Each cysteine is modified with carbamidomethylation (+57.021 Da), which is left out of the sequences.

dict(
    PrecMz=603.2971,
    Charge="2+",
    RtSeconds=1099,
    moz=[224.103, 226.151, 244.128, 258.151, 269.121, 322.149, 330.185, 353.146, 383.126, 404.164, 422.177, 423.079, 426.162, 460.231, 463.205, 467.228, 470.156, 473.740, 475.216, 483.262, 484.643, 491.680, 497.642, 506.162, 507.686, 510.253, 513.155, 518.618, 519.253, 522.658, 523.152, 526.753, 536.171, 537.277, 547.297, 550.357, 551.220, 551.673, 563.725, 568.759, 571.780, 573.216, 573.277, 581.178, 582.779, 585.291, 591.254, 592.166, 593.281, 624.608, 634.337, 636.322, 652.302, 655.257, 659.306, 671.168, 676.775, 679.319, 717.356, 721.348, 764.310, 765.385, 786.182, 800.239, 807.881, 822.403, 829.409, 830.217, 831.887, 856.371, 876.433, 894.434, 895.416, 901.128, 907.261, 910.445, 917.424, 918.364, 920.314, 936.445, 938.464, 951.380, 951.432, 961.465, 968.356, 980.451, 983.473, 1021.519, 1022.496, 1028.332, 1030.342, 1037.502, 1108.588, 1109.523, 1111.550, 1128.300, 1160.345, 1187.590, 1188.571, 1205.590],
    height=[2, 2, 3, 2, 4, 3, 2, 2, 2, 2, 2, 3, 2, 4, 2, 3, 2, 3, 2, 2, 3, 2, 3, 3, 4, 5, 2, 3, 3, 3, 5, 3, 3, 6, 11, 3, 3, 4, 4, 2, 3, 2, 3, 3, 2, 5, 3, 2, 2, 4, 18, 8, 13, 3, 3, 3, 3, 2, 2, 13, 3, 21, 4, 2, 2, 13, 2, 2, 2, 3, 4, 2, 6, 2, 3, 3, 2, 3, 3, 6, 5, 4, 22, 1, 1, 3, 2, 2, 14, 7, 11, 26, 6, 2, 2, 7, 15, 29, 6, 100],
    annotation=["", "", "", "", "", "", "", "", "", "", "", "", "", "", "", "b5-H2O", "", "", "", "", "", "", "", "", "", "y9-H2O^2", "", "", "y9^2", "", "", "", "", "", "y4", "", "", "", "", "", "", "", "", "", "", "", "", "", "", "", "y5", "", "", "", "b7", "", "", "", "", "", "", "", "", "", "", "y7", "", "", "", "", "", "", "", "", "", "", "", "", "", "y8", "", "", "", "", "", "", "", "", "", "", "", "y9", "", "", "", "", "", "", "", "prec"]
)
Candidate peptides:
1. PATNTSSPFQR	almost certain, 99%
Modified residues: none; Calculated monoisotopic mass: 1204.5836 Da; Precursor mass error: -3.3 ppm; Share of listed intensity explained: 33%; Bond coverage: 5 of 10; Taxon: Flavobacterium johnsoniae; Measured neutral mass: 1204.580 Da; Peptide ends: one end was not made by the enzyme; Residues the ladder does not order: P1-A2, T5-S6, P8-R11

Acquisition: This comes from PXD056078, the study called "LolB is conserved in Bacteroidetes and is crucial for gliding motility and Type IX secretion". The biological material was derived from Flavobacterium johnsoniae. enzyme=trypsin. Acquisition instrument: timsTOF Pro.